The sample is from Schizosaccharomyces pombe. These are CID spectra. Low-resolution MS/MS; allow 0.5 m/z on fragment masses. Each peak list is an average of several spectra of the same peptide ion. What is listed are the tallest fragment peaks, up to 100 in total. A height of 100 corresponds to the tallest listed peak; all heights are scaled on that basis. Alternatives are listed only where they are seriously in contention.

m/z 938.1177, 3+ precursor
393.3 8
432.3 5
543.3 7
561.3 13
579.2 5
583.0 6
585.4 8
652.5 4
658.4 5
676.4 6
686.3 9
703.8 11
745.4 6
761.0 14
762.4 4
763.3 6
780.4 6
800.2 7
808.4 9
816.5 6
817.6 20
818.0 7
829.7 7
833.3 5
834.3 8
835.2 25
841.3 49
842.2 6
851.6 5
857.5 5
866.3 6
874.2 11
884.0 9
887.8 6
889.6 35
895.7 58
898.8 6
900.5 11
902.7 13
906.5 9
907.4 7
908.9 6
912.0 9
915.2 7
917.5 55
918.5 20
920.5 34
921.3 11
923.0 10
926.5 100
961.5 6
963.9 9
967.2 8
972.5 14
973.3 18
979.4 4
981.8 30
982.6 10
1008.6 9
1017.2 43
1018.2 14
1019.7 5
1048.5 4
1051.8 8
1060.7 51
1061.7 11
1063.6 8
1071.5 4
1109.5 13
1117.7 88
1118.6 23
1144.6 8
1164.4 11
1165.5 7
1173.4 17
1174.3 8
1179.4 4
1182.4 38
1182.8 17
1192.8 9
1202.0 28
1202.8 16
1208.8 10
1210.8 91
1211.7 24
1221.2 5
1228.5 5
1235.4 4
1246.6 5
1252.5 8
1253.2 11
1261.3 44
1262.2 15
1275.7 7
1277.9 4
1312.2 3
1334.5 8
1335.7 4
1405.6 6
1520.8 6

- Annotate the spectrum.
  585.4 = y5, 686.3 = y6, 900.5 = y8, 1063.6 = y9, 1164.4 = y10, 1405.6 = y13, 1520.8 = y14, 761.0 = y14^2, 817.6 = y15^2, 874.2 = y16^2, 917.5 = y17^2, 981.8 = y18^2, 1017.2 = y19^2, 1060.7 = y20^2, 1117.7 = y21^2, 1182.4 = y22^2, 1210.8 = y23^2, 1261.3 = y24^2, 841.3 = y24^3, 895.7 = y25^3, 393.3 = b4, 579.2 = b6, 780.4 = b8, 979.4 = b10, 1179.4 = b12, 972.5 = y18-H2O^2, 561.3 = b6-H2O, 762.4 = b8-H2O, 763.3 = b8-NH3, 833.3 = b9-H2O, 834.3 = b9-NH3, 961.5 = b10-H2O, 1048.5 = b11-H2O, 1165.5 = y10 isotope

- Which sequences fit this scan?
    GAYTGENSAQSLIDAGITYTLTGHSER (99%)

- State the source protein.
  Triosephosphate isomerase (tpi1, P07669), residues 72 to 98.